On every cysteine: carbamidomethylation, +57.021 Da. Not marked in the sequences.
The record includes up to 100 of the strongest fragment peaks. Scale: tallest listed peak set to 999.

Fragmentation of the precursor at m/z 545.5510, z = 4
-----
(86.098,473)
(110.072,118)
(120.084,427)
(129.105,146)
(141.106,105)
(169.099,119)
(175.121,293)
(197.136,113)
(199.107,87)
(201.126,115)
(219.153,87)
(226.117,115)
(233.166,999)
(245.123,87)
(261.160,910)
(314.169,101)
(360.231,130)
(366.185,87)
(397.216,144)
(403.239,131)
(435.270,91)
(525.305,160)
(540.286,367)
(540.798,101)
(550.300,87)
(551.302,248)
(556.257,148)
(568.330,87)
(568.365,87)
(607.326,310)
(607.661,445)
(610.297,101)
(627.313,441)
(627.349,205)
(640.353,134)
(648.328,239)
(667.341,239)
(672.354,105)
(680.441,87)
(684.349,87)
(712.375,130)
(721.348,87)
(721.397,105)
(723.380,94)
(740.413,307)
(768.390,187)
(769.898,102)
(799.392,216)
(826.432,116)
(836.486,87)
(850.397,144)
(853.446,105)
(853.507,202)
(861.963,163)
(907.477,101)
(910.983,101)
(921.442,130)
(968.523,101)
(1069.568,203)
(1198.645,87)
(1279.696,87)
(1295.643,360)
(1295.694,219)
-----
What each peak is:
y1 +R: 175.121
y3 +LD: 403.239
y4 +H: 540.286
y5 +S: 627.313
y5++: 314.169
y6 +L: 740.413
y7 +L: 853.507
y8 +D: 968.523
y9 +T: 1069.568
y11 +PE: 1295.643
y11++: 648.328
y12++ +K: 712.375
y13++ +D: 769.898
y14++ +L: 826.432
y14+++: 551.302
y15++ +A: 861.963
y16+++ +P: 607.326
y17+++ +V: 640.353
b2 +LF: 261.160
b3 +V: 360.231
y5-NH3: 610.297
y6-NH3: 723.380
y15-NH3++: 853.446
a2: 233.166
PA internal: 169.099
LS internal: 201.126
PALDK internal: 525.305
imm(L/I): 86.098
imm(H): 110.072
imm(F): 120.084
y16+++ iso1: 607.661
Likeliest peptide: LFVPALDKPETDLLSHLDR
Estimated probability: 99%
Formula: C99H159N25O30; Calculated mass: 2178.1685 Da; Explained intensity: 68%; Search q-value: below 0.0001; Source protein: Dual specificity protein phosphatase 12 (DUSP12, Q9UNI6); Observed mass: 2178.175 Da; Order not fixed by the main ion series: L1-F2, P9-E10, L17-D18

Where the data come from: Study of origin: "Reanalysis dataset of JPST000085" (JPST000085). The sample analysed here came from Homo sapiens. Experimental condition: strain: 585A1 induced pluripotent stem cell line; material: cells. enzyme=trypsin. The mass spectrometer used for acquisition was TripleTOF 5600.